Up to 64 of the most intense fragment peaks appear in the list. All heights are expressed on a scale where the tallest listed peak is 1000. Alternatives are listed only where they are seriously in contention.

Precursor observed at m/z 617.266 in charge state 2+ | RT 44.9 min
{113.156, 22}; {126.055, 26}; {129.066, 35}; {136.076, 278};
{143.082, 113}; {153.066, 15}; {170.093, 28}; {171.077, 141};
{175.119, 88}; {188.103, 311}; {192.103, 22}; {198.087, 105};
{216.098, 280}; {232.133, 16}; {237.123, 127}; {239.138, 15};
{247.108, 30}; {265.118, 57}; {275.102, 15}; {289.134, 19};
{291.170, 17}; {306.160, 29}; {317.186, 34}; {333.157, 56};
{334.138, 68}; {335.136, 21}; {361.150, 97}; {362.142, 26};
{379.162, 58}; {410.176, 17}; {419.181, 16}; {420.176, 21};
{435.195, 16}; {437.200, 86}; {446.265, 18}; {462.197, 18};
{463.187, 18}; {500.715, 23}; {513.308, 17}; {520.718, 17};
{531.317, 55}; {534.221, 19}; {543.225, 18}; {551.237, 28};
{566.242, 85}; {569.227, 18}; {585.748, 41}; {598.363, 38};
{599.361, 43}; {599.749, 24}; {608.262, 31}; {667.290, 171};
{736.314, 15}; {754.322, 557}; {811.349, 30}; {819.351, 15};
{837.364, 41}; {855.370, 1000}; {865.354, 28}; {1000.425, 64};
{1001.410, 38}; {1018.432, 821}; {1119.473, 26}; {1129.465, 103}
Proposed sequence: NTYTSTEMMR, 99%
Calculated monoisotopic mass: 1232.5166 Da | Intensity explained: 79% | Bonds covered: 9 of 9 | Source protein: Exocyst complex component 3 (EXOC3, O60645) | Protein positions: 345-354
Ions assigned:
ion	m/z
y1 +R	175.12
y2 +M	306.16
y3 +M	437.20
y4 +E	566.24
y5 +T	667.29
y6 +S	754.32
y7 +T	855.37
y8 +Y	1018.43
y9 +T	1119.47
b2 +NT	216.10
b3 +Y	379.16
y2-NH3	289.13
y3-NH3	420.18
y6-H2O	736.31
y7-H2O	837.36
y7-H2O++	419.18
y8-H2O	1000.43
y8-NH3	1001.41
y8-H2O++	500.72
y9-H2O++	551.24
b2-H2O	198.09
b3-H2O	361.15
b4-H2O	462.20
b4-NH3	463.19
a2	188.10
prec-H2O++	608.26
int(TY-CO)	237.12
int(TY-H2O)	247.11
int(TY)	265.12
immonium Y	136.08

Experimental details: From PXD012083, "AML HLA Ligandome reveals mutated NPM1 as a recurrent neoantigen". Sample from Homo sapiens. Recorded for this sample: clinical group: acute myeloid leukemia; extract: HLA-bound peptides (immunoprecipitation). Take into account that no protease digestion was applied to these peptides. For these spectra the fragmentation method was HCD.